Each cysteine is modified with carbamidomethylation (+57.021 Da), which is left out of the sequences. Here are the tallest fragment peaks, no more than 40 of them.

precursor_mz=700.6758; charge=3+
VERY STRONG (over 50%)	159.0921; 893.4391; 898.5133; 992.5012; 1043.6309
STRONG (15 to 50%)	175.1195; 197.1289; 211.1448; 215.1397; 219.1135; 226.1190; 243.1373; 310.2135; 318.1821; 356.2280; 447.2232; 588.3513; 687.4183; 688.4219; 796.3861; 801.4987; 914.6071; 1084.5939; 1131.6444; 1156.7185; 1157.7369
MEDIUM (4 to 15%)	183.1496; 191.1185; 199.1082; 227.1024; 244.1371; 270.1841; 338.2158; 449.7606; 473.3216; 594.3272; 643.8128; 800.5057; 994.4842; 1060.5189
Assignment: WKDEFLTWTPSDYGNIK
Probability: 0.90
Alternative assignments: none
Elemental formula: C99H138N22O29; Precursor error: +2.6 ppm; Intensity explained: 24%; Backbone bonds with an ion: 4 of 16; Precursor neutral mass: 2099.006 Da; Order not fixed by the main ion series: W1-W8, S11-D12, Y13-K17
Identified fragments: 159.09 = Imm-W; 893.44 = y8; 356.23 = y3-H2O; 447.22 = y8++; 796.39 = y7; 643.81 = b10-H2O++; 594.33 = y5; 994.48 = y9

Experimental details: Sample origin: Bombyx mori. Recorded for this sample: material: whole animal; time: pupa, day 3 post-pupation; stage: pupa. Protease: trypsin. For these measurements the instrument was Orbitrap Exploris 480 and fragmentation was done by HCD.